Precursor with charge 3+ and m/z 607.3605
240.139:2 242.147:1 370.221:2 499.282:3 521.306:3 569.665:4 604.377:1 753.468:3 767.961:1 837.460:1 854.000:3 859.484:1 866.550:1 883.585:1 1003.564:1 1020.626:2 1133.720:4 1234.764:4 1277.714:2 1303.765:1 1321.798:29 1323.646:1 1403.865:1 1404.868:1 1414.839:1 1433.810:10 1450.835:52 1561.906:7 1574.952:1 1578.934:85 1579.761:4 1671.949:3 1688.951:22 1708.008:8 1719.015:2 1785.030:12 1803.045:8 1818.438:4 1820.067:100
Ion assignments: 242.147 b2, 499.282 b4, 569.665 y15^3+, 753.468 y7-NH3, 854.000 y15^2+, 866.550 y8-NH3, 883.585 y8, 1020.626 y9, 1133.720 y10, 1234.764 y11, 1321.798 y12, 1433.810 y13-NH3, 1450.835 y13, 1561.906 y14-NH3, 1578.934 y14, 1820.067 precursor
Putative peptide: IQKESTLHLVLRLRGG
Confidence: very strong
Could also be: none
Monoisotopic mass: 1819.0792 Da | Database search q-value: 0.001 | Neutral mass: 1819.060 Da | Stretches of unproven order: L9-G16

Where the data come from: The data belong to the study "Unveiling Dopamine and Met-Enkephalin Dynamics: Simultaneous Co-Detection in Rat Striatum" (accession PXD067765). The sample was prepared from Rattus norvegicus. Sample details: material: striatal slice releasate; extract: C18 microbead capture. Protease treatment was omitted before the peptides were measured. Recorded on timsTOF Pro 2.